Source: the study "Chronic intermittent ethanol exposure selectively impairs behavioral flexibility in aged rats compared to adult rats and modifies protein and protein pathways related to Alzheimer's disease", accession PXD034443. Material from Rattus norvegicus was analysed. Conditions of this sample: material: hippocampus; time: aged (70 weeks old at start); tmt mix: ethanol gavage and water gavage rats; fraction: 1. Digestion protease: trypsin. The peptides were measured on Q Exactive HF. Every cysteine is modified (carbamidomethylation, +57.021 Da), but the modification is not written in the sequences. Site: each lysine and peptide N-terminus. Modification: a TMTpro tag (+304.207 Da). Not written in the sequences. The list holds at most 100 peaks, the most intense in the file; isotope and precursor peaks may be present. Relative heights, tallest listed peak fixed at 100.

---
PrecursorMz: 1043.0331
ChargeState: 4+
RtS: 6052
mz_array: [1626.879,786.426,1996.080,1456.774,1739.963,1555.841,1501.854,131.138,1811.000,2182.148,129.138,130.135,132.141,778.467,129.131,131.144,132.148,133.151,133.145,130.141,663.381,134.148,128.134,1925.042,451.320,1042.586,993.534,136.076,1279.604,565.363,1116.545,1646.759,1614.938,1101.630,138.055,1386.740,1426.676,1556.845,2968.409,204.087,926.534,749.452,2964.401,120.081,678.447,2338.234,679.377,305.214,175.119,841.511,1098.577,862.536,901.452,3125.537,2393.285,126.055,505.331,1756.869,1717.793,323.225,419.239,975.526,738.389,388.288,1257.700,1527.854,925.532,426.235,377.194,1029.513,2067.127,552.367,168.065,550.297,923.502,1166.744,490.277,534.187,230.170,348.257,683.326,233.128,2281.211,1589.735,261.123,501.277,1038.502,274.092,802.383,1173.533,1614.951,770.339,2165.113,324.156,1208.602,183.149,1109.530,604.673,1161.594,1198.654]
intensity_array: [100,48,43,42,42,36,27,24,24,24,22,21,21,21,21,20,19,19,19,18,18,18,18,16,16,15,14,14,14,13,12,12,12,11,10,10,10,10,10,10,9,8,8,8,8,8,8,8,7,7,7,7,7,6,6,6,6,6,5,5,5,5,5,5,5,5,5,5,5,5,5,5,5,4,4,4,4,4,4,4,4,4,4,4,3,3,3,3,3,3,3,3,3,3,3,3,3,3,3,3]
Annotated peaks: 175.119 [y1+]; 377.194 [y2+]; 490.277 [y3+]; 786.426 [y6+]; 901.452 [y7+]; 1029.513 [y8+]; 1116.545 [y9+]; 1279.604 [y10+]; 1426.676 [y11+]; 1589.735 [y12+]; 1646.759 [y13+]; 1717.793 [y14+]; 1257.700 [b5+]; 1386.740 [b6+]; 120.081 [immonium F]; 136.076 [immonium Y]; 305.214 [cleaved tag]; 128.134 [tag reporter]; 129.131 [tag reporter]; 129.138 [tag reporter]; 130.135 [tag reporter]; 130.141 [tag reporter]; 131.138 [tag reporter]; 131.144 [tag reporter]; 132.141 [tag reporter]; 132.148 [tag reporter]; 133.145 [tag reporter]; 133.151 [tag reporter]; 134.148 [tag reporter]
Top candidate: FDKEEEAVAIANAADVGLAGYFYSQDPAQIW(+15.99)R (0.90)
Elemental formula: C177[13C]14H284N42[15N]4O58; Backbone bonds with an ion: 14 of 31; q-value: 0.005; Protein match: Succinate-semialdehyde dehydrogenase, mitochondrial (Aldh5a1, P51650); Location: 437-468; Organism: Rattus norvegicus